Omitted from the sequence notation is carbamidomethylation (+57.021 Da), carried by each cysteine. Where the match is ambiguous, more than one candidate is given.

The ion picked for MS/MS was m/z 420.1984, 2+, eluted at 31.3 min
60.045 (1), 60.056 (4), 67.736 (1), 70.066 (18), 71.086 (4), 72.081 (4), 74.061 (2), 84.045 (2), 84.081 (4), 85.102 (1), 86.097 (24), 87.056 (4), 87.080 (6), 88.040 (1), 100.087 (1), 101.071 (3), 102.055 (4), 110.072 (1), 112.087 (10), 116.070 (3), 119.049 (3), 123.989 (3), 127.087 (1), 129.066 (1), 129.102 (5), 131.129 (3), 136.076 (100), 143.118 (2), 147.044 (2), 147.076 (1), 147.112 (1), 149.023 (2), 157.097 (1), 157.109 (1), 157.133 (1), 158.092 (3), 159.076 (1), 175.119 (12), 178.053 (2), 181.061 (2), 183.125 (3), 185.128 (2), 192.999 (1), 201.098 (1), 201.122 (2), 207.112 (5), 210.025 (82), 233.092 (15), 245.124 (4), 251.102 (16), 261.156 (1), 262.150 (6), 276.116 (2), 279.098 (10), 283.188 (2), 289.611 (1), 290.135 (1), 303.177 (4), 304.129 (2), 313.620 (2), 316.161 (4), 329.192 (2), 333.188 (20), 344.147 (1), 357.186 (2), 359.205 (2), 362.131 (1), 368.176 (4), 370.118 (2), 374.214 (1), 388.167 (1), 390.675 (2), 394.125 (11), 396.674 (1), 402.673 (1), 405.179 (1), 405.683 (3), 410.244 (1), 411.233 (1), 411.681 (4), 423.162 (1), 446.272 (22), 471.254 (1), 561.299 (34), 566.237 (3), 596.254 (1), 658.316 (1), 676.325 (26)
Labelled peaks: y1 (175.119), y2 (262.150), y3 (333.188), y4 (446.272), y5 (561.299), y6 (676.325), b2 (279.098), b3 (394.125), y1-H2O (157.109), y1-NH3 (158.092), y2-NH3 (245.124), y3-NH3 (316.161), y6-H2O (658.316), a2 (251.102), prec-NH3^2+ (411.681), int. IA-CO (157.133), int. AS (159.076), int. IA (185.128), int. DDI (344.147), immonium S (60.045), immonium L/I (86.097), immonium D (88.040), immonium R-NH3 (112.087), immonium Y (136.076)
Best candidate: YDDIASR - 99%
Molecular formula: C35H54N10O14
Precursor error: +0.2 ppm
Matched intensity: 57%
Cleavages seen: 6 of 6
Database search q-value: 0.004
From protein: Keratin, type II cuticular Hb2 (KRT82, Q9NSB4)
Position in protein: 296-302
Protein's organism: Homo sapiens
Specificity: one end was not made by the enzyme
Stretches of unproven order: none

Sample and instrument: The sample under study is from Homo sapiens. Affinity purification of the copper chaperones COX11, COX19 and PET191 from HEK293T cells, followed by LC-MS/MS, to identify their interacting proteins in cytochrome c oxidase assembly. A rabbit IgG immunoprecipitation serves as the negative control. Recorded for this sample: strain: HEK293T; material: cultured kidney cells. Proteins were digested with trypsin. Spectrometer: LTQ Orbitrap.